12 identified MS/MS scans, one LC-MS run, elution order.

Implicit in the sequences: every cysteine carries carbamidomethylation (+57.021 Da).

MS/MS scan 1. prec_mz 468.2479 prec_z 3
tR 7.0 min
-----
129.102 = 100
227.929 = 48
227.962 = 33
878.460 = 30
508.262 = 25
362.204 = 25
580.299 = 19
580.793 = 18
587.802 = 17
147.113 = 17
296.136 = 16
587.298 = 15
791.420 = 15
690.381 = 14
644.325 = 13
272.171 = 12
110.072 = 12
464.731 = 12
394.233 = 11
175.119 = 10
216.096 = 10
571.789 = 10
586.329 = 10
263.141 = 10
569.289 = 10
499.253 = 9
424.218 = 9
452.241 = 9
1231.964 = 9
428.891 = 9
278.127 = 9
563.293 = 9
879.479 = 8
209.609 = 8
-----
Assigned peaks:
| m/z | ion |
|---|---|
| 129.102 | y1-H2O |
| 878.460 | y8 |
| 508.262 | y9 2+ |
| 362.204 | y3 |
| 587.802 | y11 2+ isotope |
| 147.113 | y1 |
| 296.136 | int. ASH |
| 587.298 | y11 2+ |
| 791.420 | y7 |
| 690.381 | y6 |
| 110.072 | imm H |
| 464.731 | b9 2+ |
| 586.329 | y5-NH3 |
| 263.141 | b5 2+ |
| 499.253 | y9-H2O 2+ |
| 278.127 | int. ASH-H2O |
Peptide call: TKASHSTSQLSQK
ID confidence: firm
Neutral mass: 1401.722 Da

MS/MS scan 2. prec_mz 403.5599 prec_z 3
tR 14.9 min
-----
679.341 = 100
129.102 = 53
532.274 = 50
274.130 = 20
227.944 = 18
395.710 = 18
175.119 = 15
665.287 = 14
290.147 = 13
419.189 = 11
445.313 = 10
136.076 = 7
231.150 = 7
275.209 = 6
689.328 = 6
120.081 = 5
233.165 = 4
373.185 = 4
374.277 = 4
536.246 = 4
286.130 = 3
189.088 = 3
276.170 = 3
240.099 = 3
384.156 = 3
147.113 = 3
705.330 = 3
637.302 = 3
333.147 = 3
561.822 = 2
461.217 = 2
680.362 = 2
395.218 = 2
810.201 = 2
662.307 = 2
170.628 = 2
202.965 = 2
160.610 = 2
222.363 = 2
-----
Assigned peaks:
| m/z | ion |
|---|---|
| 129.102 | y1-H2O |
| 665.287 | b5 |
| 445.313 | y4 |
| 136.076 | imm Y |
| 275.209 | y2 |
| 373.185 | b3 |
| 374.277 | y3 |
| 536.246 | b4 |
| 189.088 | a2 |
| 147.113 | y1 |
| 333.147 | b5 2+ |
Peptide call: SERYEVAVKK
ID confidence: good
Neutral mass: 1207.658 Da

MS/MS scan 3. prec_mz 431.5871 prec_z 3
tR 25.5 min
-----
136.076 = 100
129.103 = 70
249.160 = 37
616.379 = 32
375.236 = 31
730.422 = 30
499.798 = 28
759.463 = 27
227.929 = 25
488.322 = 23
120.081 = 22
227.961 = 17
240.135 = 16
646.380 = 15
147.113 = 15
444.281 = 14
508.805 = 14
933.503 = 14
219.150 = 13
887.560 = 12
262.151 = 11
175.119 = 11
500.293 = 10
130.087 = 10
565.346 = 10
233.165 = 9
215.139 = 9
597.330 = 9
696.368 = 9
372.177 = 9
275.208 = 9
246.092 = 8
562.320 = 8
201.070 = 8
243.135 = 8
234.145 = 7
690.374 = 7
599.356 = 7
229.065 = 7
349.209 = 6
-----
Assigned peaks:
| m/z | ion |
|---|---|
| 136.076 | imm Y |
| 129.103 | y1-H2O |
| 249.160 | a2 |
| 499.798 | y8-H2O 2+ |
| 759.463 | y6 |
| 646.380 | y5 |
| 147.113 | y1 |
| 444.281 | y7 2+ |
| 508.805 | y8 2+ |
| 887.560 | y7 |
| 500.293 | y8-NH3 2+ |
| 130.087 | y1-NH3 |
| 565.346 | y9 2+ |
| 215.139 | int. IE-CO |
| 372.177 | int. LEE |
| 275.208 | y2 |
| 243.135 | int. IE |
Peptide call: YIEKLEEIKK
ID confidence: firm
Neutral mass: 1291.739 Da
Probable co-eluting peptide: MNQLLSR (2+), giving y1 175.119, b2 246.092, y2 262.151, y3 375.236, y4 488.322, y5 616.379, y6 730.422

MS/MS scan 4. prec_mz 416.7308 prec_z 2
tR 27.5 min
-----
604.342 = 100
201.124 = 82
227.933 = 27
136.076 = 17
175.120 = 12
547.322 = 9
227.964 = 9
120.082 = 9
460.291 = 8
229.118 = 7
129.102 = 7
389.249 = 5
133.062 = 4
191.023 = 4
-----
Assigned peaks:
| m/z | ion |
|---|---|
| 604.342 | y6 |
| 201.124 | a2 |
| 175.120 | y1 |
| 547.322 | y5 |
| 460.291 | y4 |
| 229.118 | b2 |
| 389.249 | y3 |
Peptide call: DIGSALTR
ID confidence: firm
Neutral mass: 831.447 Da

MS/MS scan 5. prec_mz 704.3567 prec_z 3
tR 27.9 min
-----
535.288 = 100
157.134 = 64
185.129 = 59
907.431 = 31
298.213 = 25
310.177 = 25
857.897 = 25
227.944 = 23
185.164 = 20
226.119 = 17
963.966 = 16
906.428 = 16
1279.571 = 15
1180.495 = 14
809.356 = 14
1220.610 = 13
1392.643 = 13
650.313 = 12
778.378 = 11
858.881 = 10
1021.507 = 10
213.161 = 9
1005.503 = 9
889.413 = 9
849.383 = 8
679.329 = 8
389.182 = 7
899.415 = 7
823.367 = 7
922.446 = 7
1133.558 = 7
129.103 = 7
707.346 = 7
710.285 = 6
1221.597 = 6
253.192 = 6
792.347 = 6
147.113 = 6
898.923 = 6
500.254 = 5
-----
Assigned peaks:
| m/z | ion |
|---|---|
| 535.288 | y4 |
| 157.134 | a2 |
| 185.129 | b2 |
| 907.431 | y15 2+ |
| 298.213 | b3 |
| 310.177 | y2 |
| 857.897 | y14 2+ |
| 185.164 | int. LV-CO |
| 226.119 | int. PQ |
| 963.966 | y16 2+ |
| 906.428 | y7 |
| 1220.610 | y10 |
| 650.313 | y5 |
| 778.378 | y6 |
| 213.161 | int. LV |
| 1005.503 | y8 |
| 889.413 | y7-NH3 |
| 849.383 | y14-NH3 2+ |
| 679.329 | y11 2+ |
| 389.182 | int. PQY |
| 1133.558 | y9 |
| 129.103 | y1-H2O |
| 147.113 | y1 |
| 898.923 | y15-NH3 2+ |
Peptide call: ALLVNQDHSQVQQDPQYK
ID confidence: firm
Source protein: Serine--tRNA ligase, mitochondrial (Sars2, A0AAX6PU95)
Neutral mass: 2110.048 Da

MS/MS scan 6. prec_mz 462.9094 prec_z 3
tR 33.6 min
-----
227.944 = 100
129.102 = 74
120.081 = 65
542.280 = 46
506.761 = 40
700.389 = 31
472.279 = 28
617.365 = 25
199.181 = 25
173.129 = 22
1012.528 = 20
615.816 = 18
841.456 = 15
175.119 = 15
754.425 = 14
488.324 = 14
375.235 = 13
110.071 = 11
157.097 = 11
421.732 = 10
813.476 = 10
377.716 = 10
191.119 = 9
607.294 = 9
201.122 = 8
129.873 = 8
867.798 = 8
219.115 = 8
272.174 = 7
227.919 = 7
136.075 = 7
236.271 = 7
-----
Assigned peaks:
| m/z | ion |
|---|---|
| 129.102 | a2 |
| 120.081 | imm F |
| 542.280 | y10 2+ |
| 506.761 | y9 2+ |
| 617.365 | y5 |
| 1012.528 | y9 |
| 615.816 | y11 2+ |
| 841.456 | y7 |
| 175.119 | y1 |
| 754.425 | y6 |
| 488.324 | y4 |
| 375.235 | y3 |
| 110.071 | imm H |
| 157.097 | b2 |
| 377.716 | y6 2+ |
| 191.119 | int. FA-CO |
| 607.294 | y11-NH3 2+ |
| 219.115 | int. FA |
Peptide call: GVFAGNSHELSIR
ID confidence: firm
Neutral mass: 1385.706 Da

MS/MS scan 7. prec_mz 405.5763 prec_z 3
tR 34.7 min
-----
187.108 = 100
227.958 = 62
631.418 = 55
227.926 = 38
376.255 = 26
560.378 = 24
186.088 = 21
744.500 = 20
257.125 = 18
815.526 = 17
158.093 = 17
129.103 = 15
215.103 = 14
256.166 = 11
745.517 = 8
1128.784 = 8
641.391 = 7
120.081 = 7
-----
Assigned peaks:
| m/z | ion |
|---|---|
| 187.108 | a2 |
| 631.418 | y6 |
| 376.255 | y3 |
| 560.378 | y5 |
| 186.088 | int. NA |
| 744.500 | y7 |
| 257.125 | int. NAA |
| 158.093 | int. NA-CO |
| 129.103 | y1-H2O |
| 215.103 | b2 |
| 256.166 | int. AAI |
Peptide call: DVNAAIAAIKTK
ID confidence: firm
Neutral mass: 1213.707 Da

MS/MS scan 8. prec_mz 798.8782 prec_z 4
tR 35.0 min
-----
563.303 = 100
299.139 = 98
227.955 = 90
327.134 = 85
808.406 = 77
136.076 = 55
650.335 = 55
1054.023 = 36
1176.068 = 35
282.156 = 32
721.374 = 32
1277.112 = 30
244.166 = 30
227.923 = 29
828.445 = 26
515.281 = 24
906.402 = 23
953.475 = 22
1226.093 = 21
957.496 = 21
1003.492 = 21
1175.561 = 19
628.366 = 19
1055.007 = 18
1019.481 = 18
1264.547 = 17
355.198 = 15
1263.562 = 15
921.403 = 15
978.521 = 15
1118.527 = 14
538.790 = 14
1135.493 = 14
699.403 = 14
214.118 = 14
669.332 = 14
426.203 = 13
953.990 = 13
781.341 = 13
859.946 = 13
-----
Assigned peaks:
| m/z | ion |
|---|---|
| 563.303 | y5 |
| 299.139 | a2 |
| 327.134 | b2 |
| 808.406 | y8 |
| 136.076 | imm Y |
| 650.335 | y6 |
| 1054.023 | y20 2+ |
| 1176.068 | y22 2+ isotope |
| 282.156 | y5 2+ |
| 721.374 | y7 |
| 1226.093 | y23 2+ |
| 1003.492 | y19 2+ |
| 1175.561 | y22 2+ |
| 355.198 | int. SPGI |
| 1263.562 | b23-NH3 2+ |
| 978.521 | y10 |
| 1118.527 | y21 2+ |
| 214.118 | int. VN |
| 669.332 | y19 3+ |
| 426.203 | b3 |
Peptide call: YYVNTTTNETTWERPSSSPGISASPGPHR
ID confidence: good
Neutral mass: 3191.484 Da

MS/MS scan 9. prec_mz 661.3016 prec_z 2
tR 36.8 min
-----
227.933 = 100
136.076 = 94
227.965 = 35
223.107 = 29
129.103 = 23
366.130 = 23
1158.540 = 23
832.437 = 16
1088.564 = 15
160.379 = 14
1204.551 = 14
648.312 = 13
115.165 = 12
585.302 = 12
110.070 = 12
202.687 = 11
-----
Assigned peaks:
| m/z | ion |
|---|---|
| 136.076 | imm Y |
| 223.107 | a2 |
| 129.103 | y1-H2O |
| 366.130 | b3 |
| 1158.540 | y9 |
| 585.302 | y4 |
Peptide call: YSDIEEFYQK
ID confidence: good
Neutral mass: 1320.589 Da

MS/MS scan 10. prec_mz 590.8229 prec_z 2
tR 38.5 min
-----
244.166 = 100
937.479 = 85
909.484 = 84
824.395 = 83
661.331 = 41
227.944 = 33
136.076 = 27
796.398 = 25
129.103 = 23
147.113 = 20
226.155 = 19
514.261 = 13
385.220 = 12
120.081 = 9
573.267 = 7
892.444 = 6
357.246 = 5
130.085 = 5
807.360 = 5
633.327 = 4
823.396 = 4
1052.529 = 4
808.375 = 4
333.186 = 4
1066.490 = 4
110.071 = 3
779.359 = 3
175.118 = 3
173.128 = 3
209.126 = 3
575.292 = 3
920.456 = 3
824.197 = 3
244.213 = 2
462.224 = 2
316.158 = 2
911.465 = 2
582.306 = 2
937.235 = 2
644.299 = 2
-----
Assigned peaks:
| m/z | ion |
|---|---|
| 244.166 | y2 |
| 937.479 | b7 |
| 909.484 | a7 |
| 824.395 | b6 |
| 661.331 | b5 |
| 136.076 | imm Y |
| 796.398 | a6 |
| 129.103 | y1-H2O |
| 147.113 | y1 |
| 226.155 | y2-H2O |
| 514.261 | b4 |
| 385.220 | b3 |
| 120.081 | imm F |
| 357.246 | y3 |
| 130.085 | y1-NH3 |
| 807.360 | b6-NH3 |
| 920.456 | b7-NH3 |
| 582.306 | p-NH3 2+ |
| 644.299 | b5-NH3 |
Peptide call: RIDEFYLPK
ID confidence: firm
Neutral mass: 1179.631 Da

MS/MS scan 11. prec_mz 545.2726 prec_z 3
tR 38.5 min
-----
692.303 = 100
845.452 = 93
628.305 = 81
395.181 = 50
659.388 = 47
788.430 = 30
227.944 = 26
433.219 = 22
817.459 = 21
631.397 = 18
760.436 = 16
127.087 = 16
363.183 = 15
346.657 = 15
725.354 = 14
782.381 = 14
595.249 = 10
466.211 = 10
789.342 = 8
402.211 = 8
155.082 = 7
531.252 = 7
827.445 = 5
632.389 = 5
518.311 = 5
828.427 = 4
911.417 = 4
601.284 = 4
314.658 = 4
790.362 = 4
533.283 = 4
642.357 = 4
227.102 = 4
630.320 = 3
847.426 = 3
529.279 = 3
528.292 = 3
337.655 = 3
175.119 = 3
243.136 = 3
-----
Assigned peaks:
| m/z | ion |
|---|---|
| 692.303 | y6 |
| 845.452 | b7 |
| 628.305 | y6-CH4SO |
| 395.181 | y7 2+ |
| 659.388 | b5 |
| 788.430 | b6 |
| 433.219 | b3 |
| 817.459 | a7 |
| 631.397 | a5 |
| 760.436 | a6 |
| 127.087 | int. GP-CO |
| 363.183 | y7-CH4SO 2+ |
| 346.657 | y6 2+ |
| 725.354 | y7-CH4SO |
| 782.381 | y8-CH4SO |
| 595.249 | y5 |
| 466.211 | y4 |
| 402.211 | y4-CH4SO |
| 155.082 | int. GP |
| 531.252 | y5-CH4SO |
| 827.445 | b7-H2O |
| 828.427 | b7-NH3 |
| 911.417 | y9-CH4SO |
| 314.658 | y6-CH4SO 2+ |
| 642.357 | b5-NH3 |
| 227.102 | int. PE |
| 529.279 | b4-NH3 |
| 528.292 | b4-H2O |
| 175.119 | y1 |
| 243.136 | int. EL |
Peptide call: RFELLEGPPESM(ox)GR
ID confidence: firm
Neutral mass: 1632.796 Da

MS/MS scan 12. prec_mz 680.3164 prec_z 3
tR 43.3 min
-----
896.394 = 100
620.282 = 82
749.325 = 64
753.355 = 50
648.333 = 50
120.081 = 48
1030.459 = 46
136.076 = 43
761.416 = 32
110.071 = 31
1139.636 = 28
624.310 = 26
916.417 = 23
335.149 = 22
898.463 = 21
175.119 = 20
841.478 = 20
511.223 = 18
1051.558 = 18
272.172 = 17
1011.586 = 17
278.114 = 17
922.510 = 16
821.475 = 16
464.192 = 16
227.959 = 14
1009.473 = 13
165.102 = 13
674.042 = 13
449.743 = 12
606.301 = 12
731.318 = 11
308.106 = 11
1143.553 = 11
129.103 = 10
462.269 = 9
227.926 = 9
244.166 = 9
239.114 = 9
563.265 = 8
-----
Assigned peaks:
| m/z | ion |
|---|---|
| 896.394 | y7 |
| 620.282 | y5 |
| 749.325 | y6 |
| 753.355 | b7 |
| 120.081 | imm F |
| 1030.459 | b9 |
| 136.076 | imm Y |
| 110.071 | imm H |
| 624.310 | b6 |
| 916.417 | b8 |
| 335.149 | y2 |
| 175.119 | y1 |
| 511.223 | b5 |
| 278.114 | int. YN |
| 464.192 | y3 |
| 1009.473 | y8 |
| 606.301 | b6-H2O |
| 731.318 | y6-H2O |
| 1143.553 | b10 |
| 239.114 | b2 |
| 563.265 | y4 |
Peptide call: THNSALEYNIFEGVECR
ID confidence: firm
Neutral mass: 2037.927 Da
Probable co-eluting peptide: ETRLVLEVAQHLGESTVR (3+), giving y4 462.269, y6 648.333, y7 761.416, b7 841.478, b9 1011.586, b10 1139.636

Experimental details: Species listed for the study: Mus musculus and Heterocephalus glaber. The sample: extract: in-gel tryptic digest. The peptides result from digestion with trypsin. Spectra from Orbitrap Exploris 480, fragmentation method HCD.